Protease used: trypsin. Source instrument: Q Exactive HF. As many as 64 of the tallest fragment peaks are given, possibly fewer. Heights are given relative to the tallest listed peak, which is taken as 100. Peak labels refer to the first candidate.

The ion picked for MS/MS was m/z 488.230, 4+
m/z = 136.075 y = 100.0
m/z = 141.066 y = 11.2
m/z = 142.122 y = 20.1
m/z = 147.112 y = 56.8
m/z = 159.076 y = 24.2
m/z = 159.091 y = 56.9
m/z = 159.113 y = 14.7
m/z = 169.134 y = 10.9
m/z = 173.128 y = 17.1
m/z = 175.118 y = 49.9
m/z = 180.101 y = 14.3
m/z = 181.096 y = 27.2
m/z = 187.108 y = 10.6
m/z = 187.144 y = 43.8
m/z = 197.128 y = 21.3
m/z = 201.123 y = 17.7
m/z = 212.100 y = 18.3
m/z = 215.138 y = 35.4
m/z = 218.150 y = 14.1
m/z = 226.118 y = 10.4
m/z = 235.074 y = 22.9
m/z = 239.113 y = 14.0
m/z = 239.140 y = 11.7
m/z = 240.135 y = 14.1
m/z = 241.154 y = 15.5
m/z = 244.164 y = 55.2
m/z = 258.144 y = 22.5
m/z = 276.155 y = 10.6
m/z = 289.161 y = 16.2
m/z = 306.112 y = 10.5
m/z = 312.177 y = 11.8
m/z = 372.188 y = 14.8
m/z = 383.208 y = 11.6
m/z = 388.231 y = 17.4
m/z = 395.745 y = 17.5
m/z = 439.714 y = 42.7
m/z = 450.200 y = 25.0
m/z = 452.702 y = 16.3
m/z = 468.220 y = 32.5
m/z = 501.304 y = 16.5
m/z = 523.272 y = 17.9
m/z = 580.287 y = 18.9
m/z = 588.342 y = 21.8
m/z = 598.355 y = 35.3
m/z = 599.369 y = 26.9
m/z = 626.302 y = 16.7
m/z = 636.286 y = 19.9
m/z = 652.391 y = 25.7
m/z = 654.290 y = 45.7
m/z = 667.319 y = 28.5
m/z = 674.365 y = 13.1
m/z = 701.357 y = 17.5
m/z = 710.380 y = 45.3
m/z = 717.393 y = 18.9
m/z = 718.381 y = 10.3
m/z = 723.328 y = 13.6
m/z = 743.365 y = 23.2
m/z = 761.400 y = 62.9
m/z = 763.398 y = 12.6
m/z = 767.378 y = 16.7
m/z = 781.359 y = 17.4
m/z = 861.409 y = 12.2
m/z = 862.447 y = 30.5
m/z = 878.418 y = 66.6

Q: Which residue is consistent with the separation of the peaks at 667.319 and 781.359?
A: Between the peaks lies a gap of 114.040, matching asparagine (N), for which the residue mass is 114.043.

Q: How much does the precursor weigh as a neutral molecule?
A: The m/z less the proton mass (1.00728), all multiplied by 4, is 1948.891 Da.

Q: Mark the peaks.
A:
  175.12 y1
  289.16 y2
  523.27 y4
  580.29 y5
  667.32 y6
  781.36 y7
  878.42 y8
  439.71 y8++
  239.11 b2
  468.22 b5
  654.29 b6
  767.38 b7
  450.20 b5-H2O
  636.29 b6-H2O
  626.30 a6
  306.11 int M[Oxidation]SA
  159.09 imm. W

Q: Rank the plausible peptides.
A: HTASAWLM[Oxidation]SAPNSGPHNR
Estimated confidence: secure, 99%